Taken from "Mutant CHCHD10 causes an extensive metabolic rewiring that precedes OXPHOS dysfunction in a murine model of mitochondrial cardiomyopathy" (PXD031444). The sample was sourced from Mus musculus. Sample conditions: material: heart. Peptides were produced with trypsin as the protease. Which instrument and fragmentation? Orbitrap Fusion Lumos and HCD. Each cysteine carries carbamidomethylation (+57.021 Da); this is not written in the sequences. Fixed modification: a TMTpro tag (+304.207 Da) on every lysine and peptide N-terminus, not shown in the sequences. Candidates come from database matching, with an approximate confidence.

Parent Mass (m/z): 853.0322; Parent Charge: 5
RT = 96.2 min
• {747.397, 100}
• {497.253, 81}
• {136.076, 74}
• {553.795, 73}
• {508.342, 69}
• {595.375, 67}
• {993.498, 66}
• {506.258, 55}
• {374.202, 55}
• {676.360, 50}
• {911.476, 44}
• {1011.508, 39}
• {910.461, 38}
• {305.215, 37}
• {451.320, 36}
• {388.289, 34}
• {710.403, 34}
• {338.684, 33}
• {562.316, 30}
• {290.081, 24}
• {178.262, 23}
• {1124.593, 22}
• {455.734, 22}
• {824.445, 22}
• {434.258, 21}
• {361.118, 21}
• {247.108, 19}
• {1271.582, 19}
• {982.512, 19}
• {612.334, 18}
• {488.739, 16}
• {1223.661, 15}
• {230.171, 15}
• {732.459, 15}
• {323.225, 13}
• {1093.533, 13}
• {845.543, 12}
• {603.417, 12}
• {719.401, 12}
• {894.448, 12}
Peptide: EQNAYTLVIEAVKTEDEGEYVCEASNDSGK (confidence 0.99)
Monoisotopic mass: 4260.1202 Da; Mass error: +1.0 ppm; Explained intensity: 65%; Backbone bonds with an ion: 16 of 29; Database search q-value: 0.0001; Protein match: Titin (Ttn, A2ASS6); Neutral mass: 4260.125 Da
Explained peaks: 747.397 b4 | 136.076 immonium Y | 508.342 y2 | 595.375 y3 | 993.498 b6-H2O | 676.360 b3 | 911.476 y6 | 1011.508 b6 | 910.461 b5 | 305.215 intact tag | 451.320 y1 | 710.403 y4 | 562.316 b2 | 290.081 int. CE | 1124.593 b7 | 824.445 y5 | 434.258 b1 | 361.118 int. CEA | 1271.582 y9 | 982.512 y7 | 1223.661 b8 | 732.459 int. EAVK | 603.417 int. AVK | 719.401 a4 | 894.448 y6-NH3